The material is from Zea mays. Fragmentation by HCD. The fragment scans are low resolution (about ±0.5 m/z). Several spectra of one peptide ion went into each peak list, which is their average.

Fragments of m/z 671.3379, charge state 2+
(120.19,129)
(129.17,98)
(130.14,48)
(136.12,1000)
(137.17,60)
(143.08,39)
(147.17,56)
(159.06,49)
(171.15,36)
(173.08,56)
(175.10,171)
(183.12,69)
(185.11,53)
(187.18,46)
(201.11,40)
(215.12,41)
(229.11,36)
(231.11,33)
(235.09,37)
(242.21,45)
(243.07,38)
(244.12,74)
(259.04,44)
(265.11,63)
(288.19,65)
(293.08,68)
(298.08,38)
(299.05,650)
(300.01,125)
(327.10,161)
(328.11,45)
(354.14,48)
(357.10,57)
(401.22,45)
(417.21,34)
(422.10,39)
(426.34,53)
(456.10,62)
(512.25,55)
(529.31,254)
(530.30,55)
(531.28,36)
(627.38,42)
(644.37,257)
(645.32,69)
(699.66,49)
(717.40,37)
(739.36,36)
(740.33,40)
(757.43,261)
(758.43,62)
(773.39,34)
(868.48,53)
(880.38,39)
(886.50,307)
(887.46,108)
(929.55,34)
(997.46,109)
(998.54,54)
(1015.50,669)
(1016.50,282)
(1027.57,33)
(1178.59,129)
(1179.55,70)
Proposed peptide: YYEEIDQLLR
Match probability: 99%
Other contenders: none found
Modified residues: none
Chemical formula: C61H92N14O20
Calculated mass: 1340.6612 Da
Explained intensity: 57%
Bond coverage: 9 of 9
Peak assignments:
| m/z | ion |
|---|---|
| 175.10 | y1 |
| 288.19 | y2 |
| 299.05 | a2 |
| 327.10 | b2 |
| 401.22 | y3 |
| 456.10 | b3 |
| 512.25 | y4-NH3 |
| 529.31 | y4 |
| 530.30 | y4 13C |
| 627.38 | y5-NH3 |
| 644.37 | y5 |
| 645.32 | y5 13C |
| 739.36 | y6-H2O |
| 740.33 | y6-NH3 |
| 757.43 | y6 |
| 758.43 | y6 13C |
| 868.48 | y7-H2O |
| 886.50 | y7 |
| 887.46 | y7 13C |
| 997.46 | y8-H2O |
| 1015.50 | y8 |
| 1016.50 | y8 13C |
| 1178.59 | y9 |
| 1179.55 | y9 13C |